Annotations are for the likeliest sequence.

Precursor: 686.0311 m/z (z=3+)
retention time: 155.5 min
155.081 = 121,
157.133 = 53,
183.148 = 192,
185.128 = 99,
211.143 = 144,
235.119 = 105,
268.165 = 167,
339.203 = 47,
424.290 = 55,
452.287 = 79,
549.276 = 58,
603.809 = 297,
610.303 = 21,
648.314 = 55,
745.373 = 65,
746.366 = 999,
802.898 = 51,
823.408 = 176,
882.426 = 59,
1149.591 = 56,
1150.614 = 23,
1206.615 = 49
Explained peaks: y(6)+ = 745.373, y(7)+ +H = 882.426, y(10)+ +PNL = 1206.615, y(10)++ = 603.809, y(13)++ +PGM = 746.366, y(14)++ +L = 802.898, b(2)+ +LA = 185.128, b(4)+ +GP = 339.203, b(5)+ +L = 452.287, a(2)+ = 157.133, a(5)+ = 424.290, GP internal = 155.081, PL-CO internal = 183.148, PL internal = 211.143, GPL internal = 268.165, PNLHS internal = 549.276, PGMPNL internal = 610.303
Shortlist:
#1 LAGPLLPGMPNLHSHAFQR (prob. 90%)
Modified residues: none; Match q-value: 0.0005; Protein: Formimidoylglutamate deiminase (hutF, Q88CZ3); Species: Pseudomonas putida

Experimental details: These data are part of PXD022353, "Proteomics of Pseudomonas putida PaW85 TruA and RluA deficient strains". Species sampled: Pseudomonas putida KT2440. Cleavage enzyme: trypsin. Measurements were performed with LTQ Orbitrap XL as the instrument.